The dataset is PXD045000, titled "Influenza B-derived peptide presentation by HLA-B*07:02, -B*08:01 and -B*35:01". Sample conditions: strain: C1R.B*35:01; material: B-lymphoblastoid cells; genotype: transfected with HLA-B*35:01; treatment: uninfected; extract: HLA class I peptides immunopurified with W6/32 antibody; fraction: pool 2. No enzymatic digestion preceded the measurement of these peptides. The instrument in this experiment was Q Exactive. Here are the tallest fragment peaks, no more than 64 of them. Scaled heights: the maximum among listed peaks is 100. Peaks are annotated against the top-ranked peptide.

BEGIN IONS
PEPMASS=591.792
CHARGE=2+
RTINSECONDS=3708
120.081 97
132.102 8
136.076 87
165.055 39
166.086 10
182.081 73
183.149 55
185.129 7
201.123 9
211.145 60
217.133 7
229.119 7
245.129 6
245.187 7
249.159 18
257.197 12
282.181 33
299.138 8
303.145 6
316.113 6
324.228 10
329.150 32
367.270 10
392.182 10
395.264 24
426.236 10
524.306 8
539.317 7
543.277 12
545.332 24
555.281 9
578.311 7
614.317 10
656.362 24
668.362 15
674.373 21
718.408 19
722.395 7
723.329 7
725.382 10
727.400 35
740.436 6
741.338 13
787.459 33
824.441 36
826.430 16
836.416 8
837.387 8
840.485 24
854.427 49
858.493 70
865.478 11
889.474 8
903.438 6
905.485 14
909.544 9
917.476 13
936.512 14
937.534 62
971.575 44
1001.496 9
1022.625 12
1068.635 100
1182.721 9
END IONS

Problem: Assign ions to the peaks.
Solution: [(120.081, "immonium F"), (136.076, "immonium Y"), (182.081, "y_1"), (211.145, "b_2"), (183.149, "a_2"), (854.427, "b_8"), (329.150, "y_2"), (826.430, "a_8"), (668.362, "b_6"), (426.236, "int. PLSQ"), (324.228, "b_3"), (725.382, "b_7"), (555.281, "int. PLSQE"), (1001.496, "b_9"), (836.416, "b_8-H2O"), (539.317, "b_5"), (316.113, "int. EGE")]

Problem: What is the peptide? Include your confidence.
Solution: LPLSQEGEFY
Match probability: 0.99
Probable co-eluting peptide: IPLALEGKDLL, charge 2, m/z 591.36; its peaks: y_1 132.102, y_2 245.187, b_4 395.264, y_5 545.332, y_6 674.373, y_7 787.459, y_8 858.493, b_9 937.534, y_9 971.575, y_10 1068.635